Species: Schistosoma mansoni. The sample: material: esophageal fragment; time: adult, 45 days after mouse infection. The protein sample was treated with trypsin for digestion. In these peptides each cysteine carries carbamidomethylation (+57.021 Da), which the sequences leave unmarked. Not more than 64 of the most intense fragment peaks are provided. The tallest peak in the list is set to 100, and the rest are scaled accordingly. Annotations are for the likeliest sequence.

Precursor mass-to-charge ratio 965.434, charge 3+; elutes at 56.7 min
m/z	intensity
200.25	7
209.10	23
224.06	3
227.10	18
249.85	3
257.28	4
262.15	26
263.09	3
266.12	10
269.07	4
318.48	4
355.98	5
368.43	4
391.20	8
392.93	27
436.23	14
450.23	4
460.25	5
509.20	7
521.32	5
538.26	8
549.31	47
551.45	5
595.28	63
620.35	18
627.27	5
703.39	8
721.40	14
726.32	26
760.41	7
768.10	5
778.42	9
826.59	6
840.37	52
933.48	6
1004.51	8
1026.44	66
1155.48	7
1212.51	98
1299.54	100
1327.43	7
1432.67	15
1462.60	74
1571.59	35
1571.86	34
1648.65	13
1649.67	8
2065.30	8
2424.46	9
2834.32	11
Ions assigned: {"262.15": "y2", "391.20": "y3", "538.26": "y4", "595.28": "y5", "726.32": "y6", "840.37": "y7", "1026.44": "y8", "1155.48": "y9", "1212.51": "y10", "1299.54": "y11", "1462.60": "y12", "1648.65": "y14", "209.10": "b2", "266.12": "b3", "436.23": "b5", "549.31": "b6", "620.35": "b7", "721.40": "b8", "778.42": "b9", "1004.51": "b11", "1432.67": "b15", "703.39": "b8-H2O", "760.41": "b9-H2O", "521.32": "a6", "227.10": "int PE"}
Plausible peptides:
  AHGLGIATGPENQGEYSGEWNMGFESR, probability 0.99
Modified residues: none; Formula: C124H180N36O43S; Bonds covered: 20 of 26; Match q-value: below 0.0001; From protein: Putative junctophilin (G4VRF7); Location: 28-54; Precursor neutral mass: 2893.280 Da; Order not shown by the fragments: A1-H2, L4-G5, P10-E11, N12-Q13, G14-E15, S26-R27